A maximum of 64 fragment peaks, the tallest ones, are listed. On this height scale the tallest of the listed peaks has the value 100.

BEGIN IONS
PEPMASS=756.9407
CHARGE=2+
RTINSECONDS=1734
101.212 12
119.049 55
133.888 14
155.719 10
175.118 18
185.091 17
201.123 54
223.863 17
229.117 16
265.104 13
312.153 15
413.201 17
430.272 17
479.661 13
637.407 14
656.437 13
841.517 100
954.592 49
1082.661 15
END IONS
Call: DITTQIANLIAALR
Confidence: 99%
Mods: none | Chemical formula: C66H117N19O21 | Mass error: -0.2 ppm | Share of listed intensity explained: 66% | Source protein: Talin-B (talB, Q54K81) | Residues: 1881-1894 | Protein's organism: Dictyostelium discoideum
Fragment ions: 175.118 (y1 +R), 430.272 (y4 +AAL), 656.437 (y6 +LI), 841.517 (y8 +AN), 954.592 (y9 +I), 1082.661 (y10 +Q), 229.117 (b2 +DI), 312.153 (b3-H2O), 413.201 (b4-H2O), 201.123 (a2)

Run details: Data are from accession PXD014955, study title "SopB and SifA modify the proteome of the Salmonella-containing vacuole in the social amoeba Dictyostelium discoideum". Species listed for the study: Dictyostelium discoideum and Salmonella enterica subsp. enterica serovar Typhimurium str. 14028S. Sample details: fraction: gel slice 3. The sample was digested using trypsin. Acquisition: HCD on Q Exactive.